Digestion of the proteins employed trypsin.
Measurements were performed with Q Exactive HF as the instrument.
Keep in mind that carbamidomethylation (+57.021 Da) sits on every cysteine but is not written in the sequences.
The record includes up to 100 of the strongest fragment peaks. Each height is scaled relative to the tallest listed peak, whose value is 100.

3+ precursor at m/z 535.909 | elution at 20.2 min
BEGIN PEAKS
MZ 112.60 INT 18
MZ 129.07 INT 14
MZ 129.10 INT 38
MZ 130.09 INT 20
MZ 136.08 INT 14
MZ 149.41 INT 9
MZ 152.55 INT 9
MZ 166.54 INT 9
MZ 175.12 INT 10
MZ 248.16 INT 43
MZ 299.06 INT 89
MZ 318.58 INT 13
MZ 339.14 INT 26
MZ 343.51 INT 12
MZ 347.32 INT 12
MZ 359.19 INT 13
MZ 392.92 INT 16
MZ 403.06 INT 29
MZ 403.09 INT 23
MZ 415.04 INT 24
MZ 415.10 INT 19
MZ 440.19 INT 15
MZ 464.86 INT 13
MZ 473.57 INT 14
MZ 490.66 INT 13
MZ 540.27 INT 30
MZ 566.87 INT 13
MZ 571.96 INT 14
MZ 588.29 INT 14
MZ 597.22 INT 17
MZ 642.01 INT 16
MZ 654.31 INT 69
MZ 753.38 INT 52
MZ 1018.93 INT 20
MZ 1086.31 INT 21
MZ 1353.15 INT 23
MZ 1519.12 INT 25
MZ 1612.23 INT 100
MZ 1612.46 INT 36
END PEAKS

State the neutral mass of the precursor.
By the relation M = (m/z − 1.00728) × 3, M is 1604.705 Da.

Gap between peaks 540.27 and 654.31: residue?
Between the peaks lies a gap of 114.04, matching asparagine (N), for which the residue mass is 114.04.

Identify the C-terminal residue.
Lysine (K).

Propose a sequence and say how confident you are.
- SNHEEQQVNYETK (99%)

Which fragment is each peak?
248.16 y2 | 540.27 y4 | 654.31 y5 | 753.38 y6 | 339.14 b3 | 597.22 b5 | 129.10 y1-18 | 130.09 y1-17 | 359.19 y3-18 | 136.08 immonium Y

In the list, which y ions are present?
y2, y4, y5 and y6.

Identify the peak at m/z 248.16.
The annotation at m/z 248.16 is y2, which stands for the last 2 residues (TK), charge 1+.